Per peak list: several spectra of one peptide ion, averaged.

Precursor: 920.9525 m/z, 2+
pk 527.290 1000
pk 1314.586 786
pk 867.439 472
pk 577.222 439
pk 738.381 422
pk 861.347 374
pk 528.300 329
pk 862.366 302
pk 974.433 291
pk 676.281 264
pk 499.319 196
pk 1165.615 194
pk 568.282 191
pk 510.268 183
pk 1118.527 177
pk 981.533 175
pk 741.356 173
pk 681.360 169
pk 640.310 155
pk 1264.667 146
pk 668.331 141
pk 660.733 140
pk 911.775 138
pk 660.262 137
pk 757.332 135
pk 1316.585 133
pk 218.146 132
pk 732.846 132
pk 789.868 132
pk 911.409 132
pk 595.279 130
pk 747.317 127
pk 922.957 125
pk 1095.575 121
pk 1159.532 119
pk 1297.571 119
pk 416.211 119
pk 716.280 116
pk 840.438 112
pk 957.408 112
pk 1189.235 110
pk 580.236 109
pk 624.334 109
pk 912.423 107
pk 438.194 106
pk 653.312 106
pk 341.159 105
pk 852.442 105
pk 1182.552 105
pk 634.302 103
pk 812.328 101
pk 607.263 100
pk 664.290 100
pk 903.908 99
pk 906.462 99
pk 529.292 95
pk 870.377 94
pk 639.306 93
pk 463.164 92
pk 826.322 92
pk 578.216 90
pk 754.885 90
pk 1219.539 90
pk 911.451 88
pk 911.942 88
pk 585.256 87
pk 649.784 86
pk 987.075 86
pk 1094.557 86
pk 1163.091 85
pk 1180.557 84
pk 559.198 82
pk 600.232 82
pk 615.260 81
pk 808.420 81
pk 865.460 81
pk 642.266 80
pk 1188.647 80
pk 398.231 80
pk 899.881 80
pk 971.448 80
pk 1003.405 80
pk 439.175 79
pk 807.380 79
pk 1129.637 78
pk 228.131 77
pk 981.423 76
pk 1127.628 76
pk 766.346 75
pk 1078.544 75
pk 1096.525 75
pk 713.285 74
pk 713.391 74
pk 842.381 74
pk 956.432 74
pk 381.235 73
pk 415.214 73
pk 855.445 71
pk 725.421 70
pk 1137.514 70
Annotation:
b(4) 527.290
y(12) 1314.586
b(7) 867.439
y(5) 577.222
y(8) 861.347
b(4)+i 528.300
y(9) 974.433
y(6) 676.281
b(10) 1165.615
internal PGWLN 568.282
b(4)-NH3 510.268
b(6) 681.360
b(11) 1264.667
y(7) 747.317
y(12)-NH3 1297.571
y(9)-NH3 957.408
b(5) 624.334
p-NH3²⁺ 912.423
internal PGW 341.159
internal PGWLNA 639.306
y(4) 463.164
y(5)+i 578.216
p-H2O²⁺ 911.942
b(9) 1094.557
y(5)-H2O 559.198
internal LNAV 398.231
b(2) 228.131
y(9)-H2O 956.432
Proposed sequence: NIWLPGWLNAVNENSN
ID confidence: 0.99
Modified residues: none | Calculated mass: 1839.8904 Da | Matched intensity: 44% | Cleavages seen: 10 of 15 | Source protein: Photosystem I P700 chlorophyll a apoprotein A2 (psaB, P04967) | Species: Zea mays

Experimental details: The sample was prepared from Zea mays. The data were collected using CID fragmentation.